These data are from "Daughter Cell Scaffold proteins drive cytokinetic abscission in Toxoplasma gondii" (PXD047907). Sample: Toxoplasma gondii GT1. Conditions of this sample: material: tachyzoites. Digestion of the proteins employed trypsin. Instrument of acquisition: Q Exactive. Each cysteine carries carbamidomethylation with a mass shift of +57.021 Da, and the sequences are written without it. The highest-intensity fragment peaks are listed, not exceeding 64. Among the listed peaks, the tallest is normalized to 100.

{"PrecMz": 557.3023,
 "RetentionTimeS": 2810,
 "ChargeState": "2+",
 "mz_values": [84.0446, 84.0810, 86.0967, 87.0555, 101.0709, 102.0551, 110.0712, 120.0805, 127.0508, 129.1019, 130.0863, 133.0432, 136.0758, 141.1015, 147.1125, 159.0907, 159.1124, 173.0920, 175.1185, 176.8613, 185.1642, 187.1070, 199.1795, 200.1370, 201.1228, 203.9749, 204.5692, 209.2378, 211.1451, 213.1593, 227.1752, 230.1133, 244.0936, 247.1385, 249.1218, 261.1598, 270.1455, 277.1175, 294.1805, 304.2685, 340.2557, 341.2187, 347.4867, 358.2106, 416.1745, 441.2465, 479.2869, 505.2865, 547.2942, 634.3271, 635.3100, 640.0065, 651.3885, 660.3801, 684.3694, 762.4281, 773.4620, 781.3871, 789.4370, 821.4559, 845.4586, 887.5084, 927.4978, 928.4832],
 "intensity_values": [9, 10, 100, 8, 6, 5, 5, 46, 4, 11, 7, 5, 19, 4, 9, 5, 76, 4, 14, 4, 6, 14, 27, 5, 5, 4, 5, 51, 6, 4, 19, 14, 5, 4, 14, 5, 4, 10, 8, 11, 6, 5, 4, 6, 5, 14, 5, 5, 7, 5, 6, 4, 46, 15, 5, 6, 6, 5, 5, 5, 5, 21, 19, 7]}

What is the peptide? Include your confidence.
SVFEPLFFK
Est. probability: 0.95

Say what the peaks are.
84.04 = imm(E-H2O), 84.08 = imm(K-NH3), 86.10 = imm(L/I), 102.06 = imm(E), 120.08 = imm(F), 129.10 = y1-H2O, 130.09 = y1-NH3, 147.11 = y1, 159.11 = a2, 187.11 = b2, 211.15 = internal-PL, 249.12 = internal-FE-CO, 261.16 = internal-LF, 277.12 = internal-FE, 294.18 = y2, 358.21 = internal-PLF, 441.25 = y3, 651.39 = y5, 927.50 = y7

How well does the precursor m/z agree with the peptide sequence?
The m/z calculates to 557.3026, so the error is -0.5 ppm.

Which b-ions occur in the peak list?
b2.

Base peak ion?
The annotation at m/z 86.0967 is imm(L/I), which stands for the immonium ion of leucine or isoleucine.